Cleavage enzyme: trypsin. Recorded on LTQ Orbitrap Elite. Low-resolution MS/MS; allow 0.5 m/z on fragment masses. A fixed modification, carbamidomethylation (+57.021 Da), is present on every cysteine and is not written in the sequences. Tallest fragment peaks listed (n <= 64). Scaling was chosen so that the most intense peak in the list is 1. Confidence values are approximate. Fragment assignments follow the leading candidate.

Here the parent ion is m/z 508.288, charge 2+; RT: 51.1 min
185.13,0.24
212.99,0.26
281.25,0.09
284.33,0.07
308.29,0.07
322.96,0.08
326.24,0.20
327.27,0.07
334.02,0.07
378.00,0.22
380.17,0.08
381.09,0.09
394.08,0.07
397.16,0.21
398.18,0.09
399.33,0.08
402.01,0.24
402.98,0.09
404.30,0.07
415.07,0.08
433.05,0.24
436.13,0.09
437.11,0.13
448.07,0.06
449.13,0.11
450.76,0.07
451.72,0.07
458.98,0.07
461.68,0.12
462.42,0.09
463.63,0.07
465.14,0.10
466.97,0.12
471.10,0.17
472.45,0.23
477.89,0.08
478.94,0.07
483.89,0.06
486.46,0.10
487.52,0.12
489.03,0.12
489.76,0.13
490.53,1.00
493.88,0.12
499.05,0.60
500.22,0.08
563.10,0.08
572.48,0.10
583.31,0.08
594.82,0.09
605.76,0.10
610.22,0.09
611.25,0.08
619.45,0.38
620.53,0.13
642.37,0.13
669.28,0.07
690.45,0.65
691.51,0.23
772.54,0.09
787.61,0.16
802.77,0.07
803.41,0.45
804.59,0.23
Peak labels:
y4 433.05
y5 619.45
y6 690.45
y7 803.41
y8++ 458.98
b2 212.99
b3 326.24
b4 397.16
b5 583.31
y4-H2O 415.07
b3-H2O 308.29
a2 185.13
prec-H2O++ 499.05
y5 isotope 620.53
y6 isotope 691.51
y7 isotope 804.59
Match: VLIAWNGSR (confident)
Mods: none
Explained intensity: 42%
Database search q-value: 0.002
Precursor neutral mass: 1014.561 Da
Stretches of unproven order: N6-R9